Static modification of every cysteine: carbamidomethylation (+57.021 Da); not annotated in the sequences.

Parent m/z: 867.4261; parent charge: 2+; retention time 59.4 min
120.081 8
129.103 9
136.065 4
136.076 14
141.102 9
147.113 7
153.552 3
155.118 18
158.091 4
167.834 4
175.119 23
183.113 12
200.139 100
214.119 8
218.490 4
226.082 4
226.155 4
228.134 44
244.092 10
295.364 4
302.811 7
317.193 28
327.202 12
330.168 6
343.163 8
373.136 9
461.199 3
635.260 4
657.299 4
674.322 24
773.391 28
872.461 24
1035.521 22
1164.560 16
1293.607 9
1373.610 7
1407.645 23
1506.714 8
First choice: NIVNEEYVVNQDAAR
Chance of being right: 0.99
Mods: none
Elemental formula: C73H116N22O27
Error: -0.2 ppm
Intensity explained: 79%
Backbone bonds with an ion: 10 of 14
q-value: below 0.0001
Taxon: Proteus mirabilis
Measured neutral mass: 1732.838 Da
Residues the ladder does not order: N1-I2, N10-D12
Fragment annotation:
136.076: Imm-Y
158.091: y1-NH3
175.119: y1
200.139: a2
214.119: VN internal
226.082: NE-H2O internal
228.134: b2
244.092: NE internal
317.193: y3
327.202: b3
343.163: VNE internal
373.136: NEE internal
657.299: y6-NH3
674.322: y6
773.391: y7
872.461: y8
1035.521: y9
1164.560: y10
1293.607: y11
1407.645: y12
1506.714: y13

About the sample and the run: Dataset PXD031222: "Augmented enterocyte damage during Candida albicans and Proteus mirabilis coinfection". Species in the dataset: Candida albicans and Proteus mirabilis HI4320. Recorded for this sample: strain: HI4320; medium: KBM cell culture medium; treatment: none (unconditioned medium); time: 5 h. Enzymatic digestion was performed using trypsin. Acquisition instrument: Q Exactive HF.